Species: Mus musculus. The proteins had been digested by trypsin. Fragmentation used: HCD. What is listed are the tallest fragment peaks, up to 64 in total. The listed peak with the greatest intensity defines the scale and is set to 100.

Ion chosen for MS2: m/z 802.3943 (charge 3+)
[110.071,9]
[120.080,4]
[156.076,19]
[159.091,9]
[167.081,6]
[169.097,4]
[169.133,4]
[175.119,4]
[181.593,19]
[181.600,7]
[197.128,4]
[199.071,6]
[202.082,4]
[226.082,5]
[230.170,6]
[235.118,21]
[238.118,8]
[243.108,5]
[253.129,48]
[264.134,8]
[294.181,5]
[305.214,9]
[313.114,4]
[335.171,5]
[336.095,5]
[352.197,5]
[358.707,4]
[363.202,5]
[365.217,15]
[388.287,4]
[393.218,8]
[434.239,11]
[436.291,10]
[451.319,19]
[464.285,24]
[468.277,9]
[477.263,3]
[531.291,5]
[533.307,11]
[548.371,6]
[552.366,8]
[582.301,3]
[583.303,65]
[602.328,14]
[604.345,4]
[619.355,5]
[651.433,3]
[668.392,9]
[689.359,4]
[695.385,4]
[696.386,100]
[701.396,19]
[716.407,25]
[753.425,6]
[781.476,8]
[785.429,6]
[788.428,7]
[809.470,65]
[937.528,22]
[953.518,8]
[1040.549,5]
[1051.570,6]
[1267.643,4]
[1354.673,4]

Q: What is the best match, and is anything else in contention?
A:
- [TMTpro]-YDLIQNSESPAS[Phospho]PPVAVPH - almost certain, 99%

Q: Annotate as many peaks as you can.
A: {"imm. H": 110.071, "y1": 156.076, "internal PA": 169.097, "internal PV-28": 169.133, "internal PV": 197.128, "internal NS": 202.082, "y2-18": 235.118, "internal QN": 243.108, "y2": 253.129, "internal PPV": 294.181, "whole tag": 305.214, "internal PAS[Phospho]": 336.095, "y3": 352.197, "y7^2": 358.707, "internal PPVA": 365.217, "y8-98^2": 393.218, "internal PPVAV": 464.285, "b1": 468.277, "y10-98^2": 477.263, "b2": 583.303, "y6": 619.355, "a3": 668.392, "b3": 696.386, "y7": 716.407, "a4": 781.476, "y8-98": 785.429, "b4": 809.470, "b5": 937.528, "y10-98": 953.518, "y11-98": 1040.549, "b6": 1051.570, "b8": 1267.643, "b9": 1354.673}

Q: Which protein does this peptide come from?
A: Trinucleotide repeat-containing gene 6C protein (Tnrc6c, Q3UHC0), residues 1347 to 1365.

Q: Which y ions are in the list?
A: y1, y2, y3, y6 and y7.

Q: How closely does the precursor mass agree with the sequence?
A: The expected m/z is 802.3952, making the error -1.1 ppm.

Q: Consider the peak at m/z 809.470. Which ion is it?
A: It is b4 at m/z 809.470: the first 4 residues (YDLI), charge 1+.